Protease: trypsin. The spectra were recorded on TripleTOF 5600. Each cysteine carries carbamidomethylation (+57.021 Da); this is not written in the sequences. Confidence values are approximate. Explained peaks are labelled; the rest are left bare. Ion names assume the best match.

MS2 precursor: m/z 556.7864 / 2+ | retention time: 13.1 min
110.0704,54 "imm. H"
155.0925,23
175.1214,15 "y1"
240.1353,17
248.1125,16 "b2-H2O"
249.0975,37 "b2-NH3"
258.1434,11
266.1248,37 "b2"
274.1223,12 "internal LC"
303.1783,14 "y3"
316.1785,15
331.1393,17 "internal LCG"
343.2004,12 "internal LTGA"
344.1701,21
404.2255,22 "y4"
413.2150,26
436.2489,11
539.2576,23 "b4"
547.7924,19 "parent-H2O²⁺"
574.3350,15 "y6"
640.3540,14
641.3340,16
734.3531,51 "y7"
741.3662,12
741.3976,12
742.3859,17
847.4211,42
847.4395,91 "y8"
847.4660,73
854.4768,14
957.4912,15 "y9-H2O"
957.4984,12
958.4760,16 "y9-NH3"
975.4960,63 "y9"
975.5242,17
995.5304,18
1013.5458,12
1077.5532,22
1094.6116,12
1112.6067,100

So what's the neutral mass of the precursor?
From (m/z − 1.00728) × 2 we get 1111.558 Da.

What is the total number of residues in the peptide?
Residue count: 10.

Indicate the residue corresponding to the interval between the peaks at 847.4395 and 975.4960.
They sit 128.0565 apart, and that matches glutamine (Q) (residue mass 128.0586).

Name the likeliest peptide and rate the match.
HQLCGLTGAR 99%
Apparently also in the isolation window: VGTLTNLHEK (2+, m/z 556.31): b3 258.14, y3 413.22, y6 741.40, y7 854.48